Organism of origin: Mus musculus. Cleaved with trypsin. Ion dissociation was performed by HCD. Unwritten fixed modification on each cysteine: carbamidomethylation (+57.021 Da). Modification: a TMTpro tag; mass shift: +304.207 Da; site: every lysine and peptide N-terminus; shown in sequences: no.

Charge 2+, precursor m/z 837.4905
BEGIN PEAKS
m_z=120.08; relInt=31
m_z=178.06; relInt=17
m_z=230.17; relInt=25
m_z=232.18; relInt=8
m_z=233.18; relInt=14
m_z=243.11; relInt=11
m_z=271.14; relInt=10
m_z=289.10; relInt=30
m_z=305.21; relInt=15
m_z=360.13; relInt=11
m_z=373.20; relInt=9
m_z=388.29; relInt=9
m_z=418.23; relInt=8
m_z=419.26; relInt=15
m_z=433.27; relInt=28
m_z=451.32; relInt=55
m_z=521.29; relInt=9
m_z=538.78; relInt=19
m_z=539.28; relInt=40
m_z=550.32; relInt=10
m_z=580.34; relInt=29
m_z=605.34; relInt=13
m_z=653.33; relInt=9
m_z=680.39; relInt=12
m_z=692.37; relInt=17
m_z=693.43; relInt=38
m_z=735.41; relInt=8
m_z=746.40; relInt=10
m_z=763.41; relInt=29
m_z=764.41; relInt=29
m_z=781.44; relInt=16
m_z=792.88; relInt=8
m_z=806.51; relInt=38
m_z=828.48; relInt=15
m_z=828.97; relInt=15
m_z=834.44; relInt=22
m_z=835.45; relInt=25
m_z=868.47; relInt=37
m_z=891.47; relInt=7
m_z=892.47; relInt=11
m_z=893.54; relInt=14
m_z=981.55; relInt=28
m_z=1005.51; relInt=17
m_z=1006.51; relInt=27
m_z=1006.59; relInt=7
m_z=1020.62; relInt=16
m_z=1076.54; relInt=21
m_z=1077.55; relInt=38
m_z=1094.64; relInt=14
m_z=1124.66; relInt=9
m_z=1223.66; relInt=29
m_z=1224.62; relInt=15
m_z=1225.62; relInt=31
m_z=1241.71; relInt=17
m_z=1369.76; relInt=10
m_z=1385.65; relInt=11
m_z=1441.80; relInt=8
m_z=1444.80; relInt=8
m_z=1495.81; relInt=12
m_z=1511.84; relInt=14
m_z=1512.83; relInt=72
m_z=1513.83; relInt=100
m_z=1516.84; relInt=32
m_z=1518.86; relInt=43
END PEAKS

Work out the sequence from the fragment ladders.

The 2+ precursor at m/z 837.4905 corresponds to a neutral mass of 1672.966 Da.

y series from the C-terminal end, starting value H2O + H+ (19.018):
y1 451.32: +432.30 = K(+304.21)
y3 680.39: +229.07 = a gap that could be D + N
y4 781.44: +101.05 = T
y5 868.47: +87.03 = S
y6 981.55: +113.08 = L/I
y7 1094.64: +113.09 = L/I
y8 1241.71: +147.07 = F
Going from the last y ion to the whole peptide (MH+): 432.26 = Q with the terminal +304.21

b series (read from the N-terminus; start 1.007, a proton):
b1 433.27: +432.26 = Q with the terminal +304.21
b2 580.34: +147.07 = F
b3 693.43: +113.09 = L/I
b4 806.51: +113.08 = L/I
b5 893.54: +87.03 = S
b 1223.66: +330.12 = a gap (residues unknown)
From the end of the b ladder to the whole peptide (MH+, less water): 432.30 = K(+304.21)

From these steps alone: QFLLST<229.07>K. Each L may be isoleucine.

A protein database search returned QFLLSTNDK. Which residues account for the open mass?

Gap 229.07 -> ND (229.070)
Total: 1672.965 Da calculated, 1672.966 Da from the precursor.

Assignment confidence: 99%
Matched peaks:
m/z 451.32: y1
m/z 680.39: y3
m/z 781.44: y4
m/z 868.47: y5
m/z 981.55: y6
m/z 1094.64: y7
m/z 1241.71: y8
m/z 433.27: b1
m/z 580.34: b2
m/z 693.43: b3
m/z 806.51: b4
m/z 893.54: b5
m/z 1223.66: b8
m/z 764.41: y4-NH3
m/z 828.48: precursor-H2O++
m/z 828.97: precursor-NH3++
m/z 120.08: imm F
m/z 305.21: intact tag